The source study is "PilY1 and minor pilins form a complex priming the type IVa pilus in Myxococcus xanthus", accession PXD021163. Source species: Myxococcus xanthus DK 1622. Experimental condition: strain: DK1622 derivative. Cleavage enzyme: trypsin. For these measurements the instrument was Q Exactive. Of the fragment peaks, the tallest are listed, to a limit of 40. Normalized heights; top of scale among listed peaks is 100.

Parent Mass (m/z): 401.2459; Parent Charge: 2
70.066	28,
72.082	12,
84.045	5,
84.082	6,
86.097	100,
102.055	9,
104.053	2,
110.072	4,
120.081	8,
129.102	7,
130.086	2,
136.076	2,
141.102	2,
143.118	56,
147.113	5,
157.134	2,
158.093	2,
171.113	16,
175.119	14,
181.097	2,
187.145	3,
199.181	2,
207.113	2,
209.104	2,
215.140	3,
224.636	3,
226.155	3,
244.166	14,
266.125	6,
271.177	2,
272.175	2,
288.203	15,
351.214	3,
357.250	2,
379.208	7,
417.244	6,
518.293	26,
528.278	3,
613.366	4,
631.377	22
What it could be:
* GLLTELR (secure, 99%)
Mods: none | Share of listed intensity explained: 69% | Cleavages seen: 5 of 6 | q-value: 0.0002 | Taxon: Myxococcus xanthus
Interpreted peaks: 84.05 Imm-E-H2O, 86.10 Imm-L/I, 102.06 Imm-E, 143.12 a2, 158.09 y1-NH3, 171.11 b2, 175.12 y1, 187.15 internal LT-CO, 215.14 internal LT, 271.18 y2-NH3, 288.20 y2, 417.24 y3, 518.29 y4, 613.37 y5-H2O, 631.38 y5